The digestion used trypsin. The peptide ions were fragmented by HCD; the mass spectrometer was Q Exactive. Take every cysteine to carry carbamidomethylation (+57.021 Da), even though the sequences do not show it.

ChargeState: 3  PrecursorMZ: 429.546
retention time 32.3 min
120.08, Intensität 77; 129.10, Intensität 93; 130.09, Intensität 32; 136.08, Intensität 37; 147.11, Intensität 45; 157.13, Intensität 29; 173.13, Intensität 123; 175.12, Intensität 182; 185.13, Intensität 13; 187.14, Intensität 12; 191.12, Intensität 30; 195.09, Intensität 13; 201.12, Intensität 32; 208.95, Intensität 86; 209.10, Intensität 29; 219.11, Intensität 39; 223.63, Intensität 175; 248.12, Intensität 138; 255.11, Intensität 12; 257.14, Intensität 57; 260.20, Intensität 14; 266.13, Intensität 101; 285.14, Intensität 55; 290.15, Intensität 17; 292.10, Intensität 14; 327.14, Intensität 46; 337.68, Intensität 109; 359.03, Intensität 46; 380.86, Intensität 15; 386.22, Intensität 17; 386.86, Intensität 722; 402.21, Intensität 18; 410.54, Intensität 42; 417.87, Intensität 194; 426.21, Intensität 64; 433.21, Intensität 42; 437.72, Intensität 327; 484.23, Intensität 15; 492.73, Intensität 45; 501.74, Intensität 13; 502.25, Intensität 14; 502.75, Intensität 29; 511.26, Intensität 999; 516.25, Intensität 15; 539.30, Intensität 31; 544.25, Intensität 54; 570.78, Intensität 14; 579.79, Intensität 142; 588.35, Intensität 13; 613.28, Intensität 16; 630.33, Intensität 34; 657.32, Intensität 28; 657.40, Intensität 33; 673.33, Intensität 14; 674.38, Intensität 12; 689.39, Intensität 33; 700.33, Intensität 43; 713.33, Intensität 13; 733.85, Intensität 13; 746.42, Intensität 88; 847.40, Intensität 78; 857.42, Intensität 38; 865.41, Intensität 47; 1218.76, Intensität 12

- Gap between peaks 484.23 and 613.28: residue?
  The match is glutamate (E): gap 129.05, residue mass 129.04.

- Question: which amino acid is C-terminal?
  It is arginine (R).

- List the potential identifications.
  GAHFAELDRDR
Certainty: almost certain, 99%

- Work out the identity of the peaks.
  {"511.26": "y8(2+)", "386.86": "y9(3+)", "437.72": "y7(2+)", "175.12": "y1", "223.63": "y3(2+)", "579.79": "y9(2+)", "248.12": "b3-H2O", "337.68": "y5(2+)", "266.13": "b3", "120.08": "imm F", "257.14": "HF-CO internal", "285.14": "HF internal", "544.25": "y4-NH3", "410.54": "y10(3+)", "219.11": "FA internal", "857.42": "y7-NH3", "191.12": "FA-CO internal", "209.10": "AH internal", "502.75": "y8-NH3(2+)", "402.21": "y6(2+)", "290.15": "y2", "613.28": "b6", "484.23": "b5", "570.78": "y9-H2O(2+)", "502.25": "y8-H2O(2+)"}